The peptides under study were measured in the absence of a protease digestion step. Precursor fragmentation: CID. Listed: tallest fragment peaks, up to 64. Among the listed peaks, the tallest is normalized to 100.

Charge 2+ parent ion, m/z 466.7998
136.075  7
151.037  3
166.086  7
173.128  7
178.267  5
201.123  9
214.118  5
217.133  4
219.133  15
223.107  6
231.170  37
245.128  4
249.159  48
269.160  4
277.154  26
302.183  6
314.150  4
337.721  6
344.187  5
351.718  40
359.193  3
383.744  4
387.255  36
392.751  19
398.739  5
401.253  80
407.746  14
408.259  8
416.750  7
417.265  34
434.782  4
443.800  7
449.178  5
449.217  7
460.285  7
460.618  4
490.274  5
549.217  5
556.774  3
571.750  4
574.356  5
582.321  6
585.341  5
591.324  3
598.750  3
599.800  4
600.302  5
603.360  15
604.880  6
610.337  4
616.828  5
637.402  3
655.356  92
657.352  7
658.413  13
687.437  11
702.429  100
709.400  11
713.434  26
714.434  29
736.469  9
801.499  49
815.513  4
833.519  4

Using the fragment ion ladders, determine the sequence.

The precursor at m/z 466.7998, charge 2+, has a neutral mass of 931.585 Da.

For the y series, read from the C-terminus and start from water plus a proton (19.018):
y2 231.170: +212.152 = possibly L/I + V (order not shown)
y 637.402: +406.232 = an unresolved gap
y 736.469: +99.067 = V
y 833.519: +97.050 = P
From the final y ion to the full peptide (MH+): 99.07 = V

With a proton (1.007) as the starting point, the b ladder from the N-terminus reads:
b 490.274: +489.267 = an unresolved gap
b 603.360: +113.086 = L/I
b 702.429: +99.069 = V
b 801.499: +99.070 = V
Taking water and the last b ion from MH+ leaves 113.08 = L/I

Across the two ladders, b 490.274 to the complement of y 637.402: 194.08 = possibly G + H (order not shown)

These singly charged ions give only part of the sequence: VPV[194.08]LVVL. L is written for L/I.

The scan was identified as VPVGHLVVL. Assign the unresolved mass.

194.08 = GH (calculated 194.080)
Calculated mass 931.585 Da; observed 931.585 Da.

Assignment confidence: 99%
Assignments: 231.170 -> y2, 637.402 -> y6, 736.469 -> y7, 833.519 -> y8, 417.265 -> y8++, 490.274 -> b5, 603.360 -> b6, 302.183 -> b6++, 702.429 -> b7, 351.718 -> b7++, 801.499 -> b8, 401.253 -> b8++